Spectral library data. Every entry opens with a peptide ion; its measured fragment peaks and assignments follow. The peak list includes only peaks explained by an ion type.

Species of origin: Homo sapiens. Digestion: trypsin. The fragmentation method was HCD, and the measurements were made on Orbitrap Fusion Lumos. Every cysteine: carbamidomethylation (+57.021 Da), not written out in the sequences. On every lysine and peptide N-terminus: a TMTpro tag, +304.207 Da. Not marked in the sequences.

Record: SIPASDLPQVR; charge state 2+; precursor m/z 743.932
175.119	13	y1
226.118	8	int. PQ
257.161	2	y2-NH3
305.214	6	whole tag
325.187	4	int. PQV
364.252	3	a1
371.156	3	int. PASD
392.247	36	b1
477.336	12	a2
482.272	13	y4-NH3
484.240	3	int. PASDL
487.320	7	b2-H2O
499.299	15	y4
505.331	37	b2
595.356	4	y5-NH3
612.383	100	y5
645.426	2	a4
673.421	4	b4
727.410	3	y6
734.927	6	precursor-H2O++
760.453	2	b5
814.441	3	y7
875.479	45	b6
885.478	3	y8
965.506	3	y9-NH3
982.531	65	y9
988.563	18	b7
1095.615	12	y10
1213.676	2	b9
Confidence in the match: near certain, 99%

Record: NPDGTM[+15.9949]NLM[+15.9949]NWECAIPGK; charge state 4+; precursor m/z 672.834
159.092	8	imm W
204.080	2	int. CA-CO
232.075	3	int. CA
262.086	6	int. M[+15.9949]N
273.134	2	int. NW-CO
290.080	2	int. EC
301.129	3	int. NW
303.201	42	y3++
305.214	2	whole tag
316.129	2	int. WE
359.743	2	y4++
375.169	3	int. M[+15.9949]NL
419.257	27	b1
430.172	3	int. NWE
448.165	2	int. M[+15.9949]NW
451.320	11	y1
508.342	24	y2
577.208	2	int. M[+15.9949]NWE
605.394	100	y3
631.337	10	b3
688.358	6	b4
771.395	4	b5-H2O
789.406	7	b5
936.441	6	b6
1032.470	1	b7-H2O
1050.483	6	b7
1145.557	3	b8-H2O
1163.567	12	b8
1246.604	3	b9-CH4SO
1310.602	6	b9
1424.644	5	b10
Confidence in the match: near certain, 99%

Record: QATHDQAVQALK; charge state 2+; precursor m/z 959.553
305.214	20	whole tag
405.278	11	a1
433.273	57	b1
451.320	100	y1
476.315	7	a2
504.310	39	b2
528.773	23	b7++
564.404	46	y2
577.362	9	a3
578.308	6	b8++
605.358	37	b3
635.441	53	y3
642.337	13	b9++
677.855	15	b10++
714.421	11	a4
742.416	28	b4
746.473	16	y4-NH3
763.500	45	y4
857.444	88	b5
862.567	32	y5
933.605	25	y6
950.549	21	precursor-H2O++
951.043	30	precursor-NH3++
957.506	7	a6
985.502	47	b6
1028.545	12	a7
1044.637	11	y7-NH3
1056.539	65	b7
1061.663	43	y7
1127.612	10	a8
1155.607	78	b8
1176.690	31	y8
1255.669	9	a9
1283.666	60	b9
1313.750	28	y9
1354.704	54	b10
1414.797	22	y10
1467.787	46	b11
1485.826	24	y11
Confidence in the match: near certain, 99%

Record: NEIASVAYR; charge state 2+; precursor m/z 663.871
136.076	19	imm Y
158.092	12	y1-NH3
175.119	100	y1
305.214	9	whole tag
321.156	33	y2-NH3
338.182	10	y2
392.193	24	y3-NH3
409.220	15	y3
419.258	23	b1
508.288	9	y4
520.305	9	a2
548.300	58	b2
595.320	20	y5
633.390	9	a3
654.866	37	precursor-H2O++
655.359	36	precursor-NH3++
661.384	36	b3
666.357	29	y6
732.421	36	b4
779.441	57	y7
801.442	41	b5-H2O
819.453	60	b5
900.510	22	b6-H2O
908.484	33	y8
918.521	36	b6
989.558	62	b7
Confidence in the match: near certain, 99%

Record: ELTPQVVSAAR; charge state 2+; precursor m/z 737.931
158.093	5	y1-NH3
175.119	40	y1
229.129	9	y2-NH3
305.215	7	whole tag
317.193	7	y3
325.187	14	int. PQV
387.199	8	y4-NH3
404.225	12	y4
406.262	8	a1
424.256	8	int. PQVV
434.258	59	b1
503.293	11	y5
519.346	6	a2
547.342	38	b2
602.362	9	y6
630.378	9	b3-H2O
648.389	100	b3
728.926	29	precursor-H2O++
730.418	5	y7
810.446	11	y8-NH3
827.473	96	y8
873.500	38	b5
928.520	38	y9
972.568	25	b6
1041.604	79	y10
1071.637	18	b7
1158.668	7	b8
Confidence in the match: near certain, 99%